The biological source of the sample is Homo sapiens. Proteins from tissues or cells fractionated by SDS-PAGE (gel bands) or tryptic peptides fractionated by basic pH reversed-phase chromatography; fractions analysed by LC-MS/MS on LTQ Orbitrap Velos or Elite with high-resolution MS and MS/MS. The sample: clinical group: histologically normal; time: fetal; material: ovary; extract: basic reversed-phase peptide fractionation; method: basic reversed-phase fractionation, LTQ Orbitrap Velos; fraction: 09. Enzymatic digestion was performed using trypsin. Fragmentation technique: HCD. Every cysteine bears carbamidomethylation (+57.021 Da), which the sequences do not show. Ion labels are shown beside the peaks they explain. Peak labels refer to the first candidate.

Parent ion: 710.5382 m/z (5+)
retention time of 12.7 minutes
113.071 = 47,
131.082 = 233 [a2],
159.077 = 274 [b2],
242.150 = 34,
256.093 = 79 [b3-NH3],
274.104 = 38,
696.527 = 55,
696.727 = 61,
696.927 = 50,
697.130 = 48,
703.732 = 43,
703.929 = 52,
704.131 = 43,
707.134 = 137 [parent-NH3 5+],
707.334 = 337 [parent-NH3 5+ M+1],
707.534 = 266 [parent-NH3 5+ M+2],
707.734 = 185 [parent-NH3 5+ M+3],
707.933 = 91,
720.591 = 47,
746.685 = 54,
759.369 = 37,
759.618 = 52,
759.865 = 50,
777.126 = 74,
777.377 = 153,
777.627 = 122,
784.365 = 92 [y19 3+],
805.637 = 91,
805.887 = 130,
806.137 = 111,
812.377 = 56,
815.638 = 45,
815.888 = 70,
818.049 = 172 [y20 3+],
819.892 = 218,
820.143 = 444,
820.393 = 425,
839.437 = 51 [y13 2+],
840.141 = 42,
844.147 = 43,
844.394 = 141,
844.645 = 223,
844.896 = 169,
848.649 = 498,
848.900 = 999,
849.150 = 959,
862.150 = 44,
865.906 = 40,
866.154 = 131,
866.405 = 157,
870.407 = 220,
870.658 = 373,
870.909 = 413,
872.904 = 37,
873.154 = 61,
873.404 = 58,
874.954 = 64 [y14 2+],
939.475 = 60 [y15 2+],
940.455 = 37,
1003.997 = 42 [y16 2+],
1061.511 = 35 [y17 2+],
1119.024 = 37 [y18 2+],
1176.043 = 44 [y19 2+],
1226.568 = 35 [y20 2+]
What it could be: {"ASNGNARPETVTNDDEEALDEETKRRDQM(ox)IK": "90%"}
Modified residues: oxidation on M29
Calculated mass: 3547.6445 Da
Precursor mass error: +2.8 ppm
Neutral mass: 3547.655 Da
Residues the ladder does not order: A1-S2, N3-V11, L19-K31